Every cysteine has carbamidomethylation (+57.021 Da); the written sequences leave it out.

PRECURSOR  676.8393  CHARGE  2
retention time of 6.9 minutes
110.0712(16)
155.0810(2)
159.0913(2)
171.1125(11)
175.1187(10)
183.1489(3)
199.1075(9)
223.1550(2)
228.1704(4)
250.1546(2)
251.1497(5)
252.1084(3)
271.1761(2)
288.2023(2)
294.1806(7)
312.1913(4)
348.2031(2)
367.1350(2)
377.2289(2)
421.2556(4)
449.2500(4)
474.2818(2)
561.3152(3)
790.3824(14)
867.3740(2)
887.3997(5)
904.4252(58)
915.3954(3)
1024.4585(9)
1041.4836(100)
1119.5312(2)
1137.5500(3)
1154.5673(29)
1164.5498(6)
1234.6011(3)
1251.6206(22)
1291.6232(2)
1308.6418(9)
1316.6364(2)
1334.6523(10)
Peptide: TPLHNDNSWIR, probability 0.99
Elemental formula: C59H89N19O18 | Theoretical neutral mass: 1351.6633 Da | Mass error: +0.6 ppm | Intensity explained: 88% | Cleavages seen: 9 of 10 | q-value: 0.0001 | Order not shown by the fragments: D6-N7
Assignments:
  175.1187 y(1)
  288.2023 y(2)
  474.2818 y(3)
  561.3152 y(4)
  790.3824 y(6)
  904.4252 y(7)
  1041.4836 y(8)
  1154.5673 y(9)
  1251.6206 y(10)
  199.1075 b(2)
  312.1913 b(3)
  449.2500 b(4)
  271.1761 y(2)-NH3
  887.3997 y(7)-NH3
  1024.4585 y(8)-NH3
  1137.5500 y(9)-NH3
  1234.6011 y(10)-NH3
  294.1806 b(3)-H2O
  171.1125 a(2)
  421.2556 a(4)
  223.1550 int(LH-CO)
  251.1497 int(LH)
  252.1084 int(HN)
  348.2031 int(PLH)
  367.1350 int(HND)
  110.0712 imm H
  159.0913 imm W

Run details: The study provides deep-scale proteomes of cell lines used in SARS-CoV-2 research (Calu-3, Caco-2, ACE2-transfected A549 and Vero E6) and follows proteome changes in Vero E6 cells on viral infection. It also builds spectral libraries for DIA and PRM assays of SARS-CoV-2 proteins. The protein sample was treated with trypsin for digestion. The instrument in this experiment was Orbitrap Fusion Lumos.